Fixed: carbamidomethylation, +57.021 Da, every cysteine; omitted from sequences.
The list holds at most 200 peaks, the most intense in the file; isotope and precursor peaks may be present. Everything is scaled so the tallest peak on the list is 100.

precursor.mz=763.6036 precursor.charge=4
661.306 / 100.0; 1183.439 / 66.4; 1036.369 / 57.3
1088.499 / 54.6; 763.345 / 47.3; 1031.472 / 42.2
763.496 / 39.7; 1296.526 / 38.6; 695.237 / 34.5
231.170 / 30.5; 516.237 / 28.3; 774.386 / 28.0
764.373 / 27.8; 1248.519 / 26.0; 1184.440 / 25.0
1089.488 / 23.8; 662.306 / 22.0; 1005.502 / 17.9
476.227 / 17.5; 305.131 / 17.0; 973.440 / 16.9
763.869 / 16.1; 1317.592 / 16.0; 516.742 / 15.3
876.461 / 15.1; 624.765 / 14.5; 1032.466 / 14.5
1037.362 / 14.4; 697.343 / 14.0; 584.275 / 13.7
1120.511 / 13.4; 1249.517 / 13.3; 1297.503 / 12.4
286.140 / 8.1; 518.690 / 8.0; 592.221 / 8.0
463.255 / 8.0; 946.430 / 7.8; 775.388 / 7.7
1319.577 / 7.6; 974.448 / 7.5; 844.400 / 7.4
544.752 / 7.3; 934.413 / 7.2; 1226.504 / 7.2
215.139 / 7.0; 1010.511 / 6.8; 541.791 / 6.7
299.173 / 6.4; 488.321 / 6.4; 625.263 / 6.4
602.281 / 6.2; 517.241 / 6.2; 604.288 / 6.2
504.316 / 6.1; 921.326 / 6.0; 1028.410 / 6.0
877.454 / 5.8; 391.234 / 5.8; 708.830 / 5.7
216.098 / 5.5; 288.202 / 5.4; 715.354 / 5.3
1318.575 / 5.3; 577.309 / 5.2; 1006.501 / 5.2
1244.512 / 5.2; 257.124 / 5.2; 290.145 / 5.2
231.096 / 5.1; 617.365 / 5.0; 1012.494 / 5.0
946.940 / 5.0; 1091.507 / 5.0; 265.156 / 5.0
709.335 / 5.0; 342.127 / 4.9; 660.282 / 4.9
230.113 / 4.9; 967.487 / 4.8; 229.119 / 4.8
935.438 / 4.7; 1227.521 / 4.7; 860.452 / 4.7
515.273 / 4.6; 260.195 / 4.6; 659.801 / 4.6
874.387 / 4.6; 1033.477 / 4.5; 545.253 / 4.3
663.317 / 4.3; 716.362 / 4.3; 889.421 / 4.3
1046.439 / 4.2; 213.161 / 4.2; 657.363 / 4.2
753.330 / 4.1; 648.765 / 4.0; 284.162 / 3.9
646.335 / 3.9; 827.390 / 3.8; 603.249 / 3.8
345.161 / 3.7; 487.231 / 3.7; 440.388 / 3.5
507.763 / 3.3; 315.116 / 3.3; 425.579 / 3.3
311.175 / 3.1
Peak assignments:
213.16: int VL
215.14: int TL
216.10: int SQ
230.11: int QT
257.12: int ANA
286.14: b3
290.15: y2
299.17: int LAN
476.23: y3
516.24: y8++
516.74: y8++ 13C
517.24: y8++ 13C2
544.75: y9++
545.25: y9++ 13C
584.28: b6-H2O
602.28: b6
604.29: y4
624.77: y10++
625.26: y10++ 13C
660.28: y11++
661.31: y5
662.31: y5 13C
697.34: b7-H2O
715.35: b7
716.36: b7 13C
774.39: y6
775.39: y6 13C
827.39: b8-NH3
844.40: b8
934.41: y7
973.44: b9
974.45: b9 13C
1031.47: y8
1088.50: y9
1120.51: b10
1248.52: y10
1249.52: y10 13C
1317.59: b13-H2O
1318.58: b13-NH3
1319.58: y11
Interpretation: DGISQTLEEFGGTVLANACGPCIGQWDR (almost certain)
PTMs: only the fixed ones
Formula: C129H199N37O45S2
Calculated mass: 3050.3862 Da
Mass error: -0.3 ppm
Explained intensity: 43%
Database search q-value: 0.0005
Protein match: Aconitate hydratase, mitochondrial (PSYICH_LOCUS15597, A0A9P0GMS2)
Organism: Psylliodes chrysocephalus

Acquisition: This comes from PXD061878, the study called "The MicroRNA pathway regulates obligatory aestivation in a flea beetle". Sample: Psylliodes chrysocephalus. Sample conditions: material: whole body, adult females (pool of 4). Enzyme used for proteolysis: trypsin. Recorded with HCD fragmentation (instrument: Q Exactive).